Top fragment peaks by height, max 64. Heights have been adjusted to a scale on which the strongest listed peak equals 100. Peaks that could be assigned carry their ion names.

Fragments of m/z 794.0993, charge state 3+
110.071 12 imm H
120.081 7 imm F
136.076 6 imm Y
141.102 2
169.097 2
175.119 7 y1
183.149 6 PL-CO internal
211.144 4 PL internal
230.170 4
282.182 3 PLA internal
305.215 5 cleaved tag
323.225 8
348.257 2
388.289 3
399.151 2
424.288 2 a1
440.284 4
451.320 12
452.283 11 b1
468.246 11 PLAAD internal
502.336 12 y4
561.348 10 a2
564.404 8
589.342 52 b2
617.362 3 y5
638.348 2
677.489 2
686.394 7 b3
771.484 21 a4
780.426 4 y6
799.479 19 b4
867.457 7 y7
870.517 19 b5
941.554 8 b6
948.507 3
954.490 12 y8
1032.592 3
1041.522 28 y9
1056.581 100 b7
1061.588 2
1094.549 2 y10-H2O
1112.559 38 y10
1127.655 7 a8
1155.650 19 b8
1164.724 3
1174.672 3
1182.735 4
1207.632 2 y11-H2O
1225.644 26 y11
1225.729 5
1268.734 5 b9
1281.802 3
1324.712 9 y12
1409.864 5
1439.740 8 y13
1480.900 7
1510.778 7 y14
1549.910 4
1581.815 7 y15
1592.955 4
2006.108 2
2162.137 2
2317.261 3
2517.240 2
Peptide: [+304.2071]-FHPLAADVLASSSYDLTIR, firm, 99%
Theoretical neutral mass: 2379.2759 Da | Error: +0.1 ppm | Explained intensity: 82% | Backbone bonds with an ion: 16 of 18 | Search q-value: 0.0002 | Residues whose order the peaks leave open: L16-I18

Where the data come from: In terms of species, the sample is from Rattus norvegicus. Sample conditions: material: hippocampus; time: young adult (8 weeks old at start); tmt mix: ethanol gavage and water gavage rats; fraction: 10. The proteins underwent trypsin digestion. Instrument | Q Exactive HF.